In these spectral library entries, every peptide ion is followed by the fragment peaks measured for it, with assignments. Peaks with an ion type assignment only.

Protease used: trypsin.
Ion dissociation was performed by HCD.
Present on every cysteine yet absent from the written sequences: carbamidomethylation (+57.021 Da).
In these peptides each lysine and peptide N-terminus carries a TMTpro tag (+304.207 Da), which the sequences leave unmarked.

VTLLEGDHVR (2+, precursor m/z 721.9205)
110.072,43 [imm H]; 175.119,52 [y_1]; 305.215,62 [intact tag]; 376.288,18 [a_1]; 404.284,36 [b_1];
411.247,100 [y_3]; 505.330,17 [b_2]; 583.295,21 [y_5]; 618.418,14 [b_3]; 712.919,12 [precursor-H2O++];
713.410,11 [precursor-NH3++]; 731.505,9 [b_4]; 860.542,8 [b_5]; 1032.590,26 [b_7]; 1039.557,22 [y_9]
Confidence in the match: 99%

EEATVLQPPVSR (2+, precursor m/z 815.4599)
175.119,50 [y_1]; 294.181,17 [internal PPV]; 305.215,33 [intact tag]; 381.213,11 [internal PPVS]; 406.262,15 [a_1];
434.257,46 [b_1]; 538.298,63 [y_5-NH3]; 555.325,100 [y_5]; 563.300,35 [b_2]; 634.337,27 [b_3];
683.382,14 [y_6]; 717.377,11 [b_4-H2O]; 735.384,38 [b_4]; 796.468,15 [y_7]; 806.461,11 [precursor-H2O++];
834.453,40 [b_5]; 895.536,11 [y_8]; 896.539,12 [y_8 iso1]; 947.536,30 [b_6]; 948.540,32 [b_6 iso1];
996.583,16 [y_9]; 997.585,17 [y_9 iso1]; 1067.622,21 [y_10]; 1075.597,25 [b_7]; 1196.665,19 [y_11]
Confidence in the match: 99%

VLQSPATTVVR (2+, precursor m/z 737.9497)
158.093,7 [y_1-NH3]; 175.119,68 [y_1]; 185.092,6 [internal SP]; 252.134,11 [internal PAT-H2O]; 257.161,14 [y_2-NH3];
270.145,6 [internal PAT]; 274.187,8 [y_2]; 305.214,33 [intact tag]; 373.256,6 [y_3]; 376.288,51 [a_1];
404.283,100 [b_1]; 470.260,6 [internal PATTV]; 474.304,8 [y_4]; 517.367,37 [b_2]; 575.353,6 [y_5];
617.431,6 [a_3]; 645.426,41 [b_3]; 704.462,5 [a_4]; 714.448,10 [b_4-H2O]; 726.415,10 [y_7-NH3];
728.944,9 [precursor-H2O++]; 732.458,52 [b_4]; 743.441,43 [y_7]; 830.473,39 [y_8]; 900.548,13 [b_6];
941.507,8 [y_9-NH3]; 958.532,38 [y_9]; 1001.596,7 [b_7]; 1071.616,99 [y_10]; 1084.632,9 [b_8-H2O];
1102.643,6 [b_8]; 1201.712,6 [b_9]
Confidence in the match: 99%